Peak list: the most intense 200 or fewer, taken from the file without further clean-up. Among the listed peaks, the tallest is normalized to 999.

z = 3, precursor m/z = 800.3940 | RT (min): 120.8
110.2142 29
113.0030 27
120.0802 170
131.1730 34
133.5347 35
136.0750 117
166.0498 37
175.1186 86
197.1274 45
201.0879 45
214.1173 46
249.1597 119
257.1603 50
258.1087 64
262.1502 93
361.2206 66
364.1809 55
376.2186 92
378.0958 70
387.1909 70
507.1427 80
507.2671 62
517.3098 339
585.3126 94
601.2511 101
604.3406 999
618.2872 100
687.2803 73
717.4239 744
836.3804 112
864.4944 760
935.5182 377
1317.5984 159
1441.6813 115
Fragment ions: 120.0802 -> immonium F, 175.1186 -> y1, 201.0879 -> EA internal, 214.1173 -> NV internal, 258.1087 -> GEA internal, 262.1502 -> y2, 361.2206 -> y3, 378.0958 -> DDM[Oxidation] internal, 517.3098 -> y5, 604.3406 -> y6, 618.2872 -> b6, 717.4239 -> y7, 864.4944 -> y8, 935.5182 -> y9, 1317.5984 -> b12
Proposed sequence: VGEAFNVQLEDDM[Oxidation]AFLSGVVSR - 99%
Calculated mass: 2398.1475 Da
Intensity explained: 75%
Cleavages seen: 10 of 21
Taxon: Staphylococcus aureus
Precursor neutral mass: 2398.160 Da
Residues the ladder does not order: V1-N6, V7-D12, G18-V19

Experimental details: The biological source of the sample is Staphylococcus aureus. Protease used: trypsin. Note that the instrument was Orbitrap Fusion Lumos.